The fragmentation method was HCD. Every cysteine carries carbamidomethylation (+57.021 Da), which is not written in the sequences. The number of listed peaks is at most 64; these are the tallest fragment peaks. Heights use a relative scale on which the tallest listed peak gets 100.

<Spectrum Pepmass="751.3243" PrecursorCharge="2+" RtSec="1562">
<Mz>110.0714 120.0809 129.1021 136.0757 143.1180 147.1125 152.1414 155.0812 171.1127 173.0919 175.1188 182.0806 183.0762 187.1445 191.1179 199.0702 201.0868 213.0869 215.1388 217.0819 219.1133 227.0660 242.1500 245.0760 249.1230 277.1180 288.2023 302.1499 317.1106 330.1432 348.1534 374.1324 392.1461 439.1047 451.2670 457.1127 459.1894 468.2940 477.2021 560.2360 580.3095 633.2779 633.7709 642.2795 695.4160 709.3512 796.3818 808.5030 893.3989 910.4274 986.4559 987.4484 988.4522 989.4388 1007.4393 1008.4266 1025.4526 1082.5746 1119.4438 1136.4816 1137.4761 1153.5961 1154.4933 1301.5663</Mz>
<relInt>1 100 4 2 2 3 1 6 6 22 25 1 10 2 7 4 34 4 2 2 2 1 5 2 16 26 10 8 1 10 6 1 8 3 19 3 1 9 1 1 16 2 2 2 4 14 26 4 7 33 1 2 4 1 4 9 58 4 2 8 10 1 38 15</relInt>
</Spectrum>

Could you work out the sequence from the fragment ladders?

The precursor, m/z 751.3243 with charge state 2+, has neutral mass 1500.634 Da.

The y-ion series, read from the C-terminus, with a start of 19.018 (water plus a proton):
y1 175.1188: +156.1010 = R
y2 288.2023: +113.0835 = L/I
y3 451.2670: +163.0647 = Y
y4 580.3095: +129.0425 = E
y5 709.3512: +129.0417 = E
y6 796.3818: +87.0306 = S
y7 910.4274: +114.0456 = N
y8 1025.4526: +115.0252 = D
y9 1154.4933: +129.0407 = E
y10 1301.5663: +147.0730 = F
Mass difference, last y ion to MH+: 200.08 = a gap that may be A + E (this step gives no order)

Start at 1.007 (a proton) and follow the b series from the N-terminus:
b2 201.0868: +200.0795 = a gap that may be A + E (this step gives no order)
b3 348.1534: +147.0666 = F
b4 477.2021: +129.0487 = E

Putting the steps together: {200.0795}FEDNSEEYLR. This is not a full sequence. Leu and Ile weigh the same, so both are written L.

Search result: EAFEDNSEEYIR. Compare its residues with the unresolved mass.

200.0795: EA, 200.080 by calculation
The whole peptide comes to 1500.637 Da, against 1500.634 measured.

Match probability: 99%
Annotation:
120.0809 imm(F)
136.0757 imm(Y)
173.0919 a(2)
175.1188 y(1)
183.0762 b(2)-H2O
191.1179 internal AF-CO
199.0702 internal SE-H2O
201.0868 b(2)
217.0819 internal SE
219.1133 internal AF
227.0660 internal ED-H2O
245.0760 internal ED
249.1230 internal FE-CO
277.1180 internal FE
288.2023 y(2)
317.1106 internal DNS
330.1432 b(3)-H2O
348.1534 b(3)
374.1324 internal FED-H2O
392.1461 internal FED
451.2670 y(3)
459.1894 b(4)-H2O
477.2021 b(4)
580.3095 y(4)
642.2795 y(10)-H2O++
709.3512 y(5)
796.3818 y(6)
893.3989 y(7)-NH3
910.4274 y(7)
1007.4393 y(8)-H2O
1008.4266 y(8)-NH3
1025.4526 y(8)
1136.4816 y(9)-H2O
1137.4761 y(9)-NH3
1154.4933 y(9)
1301.5663 y(10)